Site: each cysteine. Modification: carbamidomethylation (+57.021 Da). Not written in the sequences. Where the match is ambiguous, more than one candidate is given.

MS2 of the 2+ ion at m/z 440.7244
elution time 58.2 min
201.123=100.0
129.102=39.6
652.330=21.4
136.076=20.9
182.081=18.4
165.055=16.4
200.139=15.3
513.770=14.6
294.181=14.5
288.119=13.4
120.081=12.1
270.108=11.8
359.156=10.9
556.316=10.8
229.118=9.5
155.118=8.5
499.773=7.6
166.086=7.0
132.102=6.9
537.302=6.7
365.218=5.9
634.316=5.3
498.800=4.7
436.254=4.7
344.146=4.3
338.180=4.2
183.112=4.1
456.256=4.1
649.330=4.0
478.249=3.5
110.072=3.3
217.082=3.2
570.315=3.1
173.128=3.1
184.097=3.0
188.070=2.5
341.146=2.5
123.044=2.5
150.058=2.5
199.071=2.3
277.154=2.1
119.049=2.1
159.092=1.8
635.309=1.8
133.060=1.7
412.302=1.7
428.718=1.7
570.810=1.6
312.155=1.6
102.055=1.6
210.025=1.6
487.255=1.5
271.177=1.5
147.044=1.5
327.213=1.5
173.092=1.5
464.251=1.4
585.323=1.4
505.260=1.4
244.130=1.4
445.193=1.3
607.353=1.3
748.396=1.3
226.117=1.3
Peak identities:
a2: 201.123
y6: 652.330
int(AK): 200.139
y2: 294.181
int(DTA): 288.119
immonium F: 120.081
int(DTA-H2O): 270.108
int(DTAA): 359.156
b2: 229.118
y1: 166.086
y5: 537.302
y3: 365.218
y6-H2O: 634.316
y4: 436.254
b3: 344.146
int(DT): 217.082
int(DT-H2O): 199.071
y2-NH3: 277.154
y6-NH3: 635.309
int(AAK): 271.177
int(TA): 173.092
int(TAA): 244.130
b4: 445.193
int(TAA-H2O): 226.117
Hits: {"DIDTAAKF": "99%"}
Modifications: none; Molecular formula: C39H61N9O14; Error: +0.5 ppm; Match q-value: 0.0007; Measured neutral mass: 879.434 Da; Cleavage: one end was not made by the enzyme; Stretches of unproven order: D1-I2

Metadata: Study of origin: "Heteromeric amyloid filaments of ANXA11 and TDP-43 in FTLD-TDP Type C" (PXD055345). This one is from Homo sapiens. Sarkosyl-insoluble filaments were extracted from cortex of individuals with FTLD-TDP Type C and analysed by chymotryptic peptide mass spectrometry. The aim was to identify the proteins that make up the filaments, including ANXA11 together with TDP-43. Runs are STAGE-tip peptide fractions from two individuals. Enzyme used for proteolysis: chymotrypsin. Instrument = Q Exactive Plus; fragmentation = HCD.